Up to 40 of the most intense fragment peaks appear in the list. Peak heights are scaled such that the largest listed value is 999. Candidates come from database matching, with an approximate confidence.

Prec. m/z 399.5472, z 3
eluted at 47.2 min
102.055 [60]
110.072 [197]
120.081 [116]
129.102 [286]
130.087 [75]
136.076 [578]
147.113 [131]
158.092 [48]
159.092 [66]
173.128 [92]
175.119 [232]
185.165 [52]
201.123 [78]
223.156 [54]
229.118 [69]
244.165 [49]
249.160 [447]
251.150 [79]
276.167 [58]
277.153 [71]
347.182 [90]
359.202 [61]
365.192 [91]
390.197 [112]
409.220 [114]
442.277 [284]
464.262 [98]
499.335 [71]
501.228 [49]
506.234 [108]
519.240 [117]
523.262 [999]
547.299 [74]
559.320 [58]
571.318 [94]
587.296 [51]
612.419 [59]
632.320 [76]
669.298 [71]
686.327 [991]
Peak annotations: [(147.113, "y1"), (390.197, "y4"), (519.240, "y5"), (632.320, "y6"), (251.150, "b2"), (365.192, "b3"), (464.262, "b4"), (129.102, "y1-H2O"), (130.087, "y1-NH3"), (501.228, "y5-H2O"), (347.182, "b3-H2O"), (547.299, "b5-H2O"), (223.156, "a2"), (102.055, "imm. E"), (110.072, "imm. H")]
Candidates:
#1 HINVTIEGGEK (confidence 99%)
PTMs: none | Elemental formula: C51H85N15O18 | Backbone bonds with an ion: 7 of 10 | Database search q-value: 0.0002 | Order not shown by the fragments: H1-I2, G8-E10

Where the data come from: The sample analysed here came from Mus musculus. Conditions of this sample: genotype: wild type; material: kidney; extract: integral membrane fraction (carbonate-extracted); time: adult. Proteins were subjected to digestion with trypsin.